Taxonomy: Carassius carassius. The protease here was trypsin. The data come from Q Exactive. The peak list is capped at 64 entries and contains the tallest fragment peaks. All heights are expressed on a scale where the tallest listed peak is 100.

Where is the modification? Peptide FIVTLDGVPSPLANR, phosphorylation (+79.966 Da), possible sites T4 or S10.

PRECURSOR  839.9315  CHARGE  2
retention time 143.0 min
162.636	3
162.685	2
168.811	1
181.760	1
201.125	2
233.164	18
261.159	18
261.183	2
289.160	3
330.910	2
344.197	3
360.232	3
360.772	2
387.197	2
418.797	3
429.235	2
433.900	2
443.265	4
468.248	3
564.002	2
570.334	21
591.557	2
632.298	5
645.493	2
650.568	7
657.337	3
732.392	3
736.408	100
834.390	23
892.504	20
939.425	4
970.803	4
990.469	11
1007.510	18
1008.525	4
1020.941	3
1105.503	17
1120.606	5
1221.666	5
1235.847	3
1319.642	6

The modification resides on S10; written in full, FIVTLDGVPS[Phospho]PLANR. The modification must be on S10, not on T4, to fit y(7) at 834.390, y(9) at 990.469 and y(10) at 1105.503.

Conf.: very high
Fragment matches: 201.125 is int VT | 233.164 is a(2) | 261.159 is b(2) | 289.160 is y(2) | 360.232 is b(3) | 429.235 is int VTLD | 443.265 is b(4)-18 | 570.334 is y(5) | 736.408 is y(7)-98 | 834.390 is y(7) | 892.504 is y(9)-98 | 990.469 is y(9) | 1007.510 is y(10)-98 | 1105.503 is y(10) | 1120.606 is y(11)-98 | 1221.666 is b(12)-98 | 1319.642 is b(12)